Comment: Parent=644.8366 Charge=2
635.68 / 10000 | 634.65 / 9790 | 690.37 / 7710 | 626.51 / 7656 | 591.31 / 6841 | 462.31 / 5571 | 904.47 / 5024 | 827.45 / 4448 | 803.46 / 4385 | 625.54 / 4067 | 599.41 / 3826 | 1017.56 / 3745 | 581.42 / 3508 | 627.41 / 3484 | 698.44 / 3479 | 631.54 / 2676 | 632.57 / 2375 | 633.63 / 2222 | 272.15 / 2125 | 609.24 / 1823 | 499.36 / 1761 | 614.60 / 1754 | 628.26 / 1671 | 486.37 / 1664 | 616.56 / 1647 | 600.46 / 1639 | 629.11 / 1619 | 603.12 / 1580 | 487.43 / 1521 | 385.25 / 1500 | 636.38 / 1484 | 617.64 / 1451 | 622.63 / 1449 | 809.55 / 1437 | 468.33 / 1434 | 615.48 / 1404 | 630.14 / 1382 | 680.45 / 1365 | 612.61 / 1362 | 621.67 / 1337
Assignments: 272.15 is b3; 385.25 is b4; 462.31 is y4; 468.33 is b5-H2O; 486.37 is b5; 591.31 is y5; 599.41 is b6; 600.46 is b6 M+1; 635.68 is p-H2O 2+; 680.45 is b7-H2O; 690.37 is y6; 698.44 is b7; 803.46 is y7; 809.55 is b8-H2O; 827.45 is b8; 904.47 is y8; 1017.56 is y9
Peptide call: DGVLTLVEGETR
Confidence: 99%
Modifications: none
Mass error: -6.5 ppm
Share of listed intensity explained: 53%
Bond coverage: 6 of 11
Residues whose order the peaks leave open: D1-V3, G9-R12

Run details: Proteolysis was carried out with trypsin. Spectra from LTQ Orbitrap Velos. Fragment m/z values are accurate only to about 0.5.